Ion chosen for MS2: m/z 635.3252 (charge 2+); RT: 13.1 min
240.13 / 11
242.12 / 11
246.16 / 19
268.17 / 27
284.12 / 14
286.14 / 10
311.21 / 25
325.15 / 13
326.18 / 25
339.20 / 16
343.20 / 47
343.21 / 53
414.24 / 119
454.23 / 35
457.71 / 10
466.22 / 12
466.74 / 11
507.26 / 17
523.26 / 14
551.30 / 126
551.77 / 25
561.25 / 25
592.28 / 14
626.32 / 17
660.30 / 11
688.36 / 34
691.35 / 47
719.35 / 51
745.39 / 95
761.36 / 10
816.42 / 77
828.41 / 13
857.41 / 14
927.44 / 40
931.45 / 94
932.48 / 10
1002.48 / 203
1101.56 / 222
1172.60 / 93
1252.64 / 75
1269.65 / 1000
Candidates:
1) PAVADAGHHAPAR: 99%
Monoisotopic mass: 1268.6374 Da
Precursor mass error: -1.2 ppm
Share of listed intensity explained: 87%
From protein: Chemoreceptor McpA (mcpA, Q00986)
Position in protein: 608-620
Precursor neutral mass: 1268.636 Da
Identified fragments: 240.13 int(APA), 246.16 y2, 268.17 b3, 311.21 a4, 326.18 y3-NH3, 339.20 b4, 343.21 y3, 414.24 y4, 454.23 b5, 457.71 y9-NH3++, 466.22 y9++, 507.26 b6-H2O, 551.30 y5, 626.32 prec-H2O++, 688.36 y6, 719.35 b8, 745.39 y7, 816.42 y8, 927.44 b10, 931.45 y9, 1002.48 y10, 1101.56 y11, 1172.60 y12, 1269.65 prec

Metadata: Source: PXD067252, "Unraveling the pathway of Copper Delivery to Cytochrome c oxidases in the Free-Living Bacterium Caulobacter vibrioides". The sample material stems from Caulobacter vibrioides NA1000. Sample details: strain: NA1000; material: whole cells. Protein digestion was performed with trypsin. The instrument was timsTOF Pro.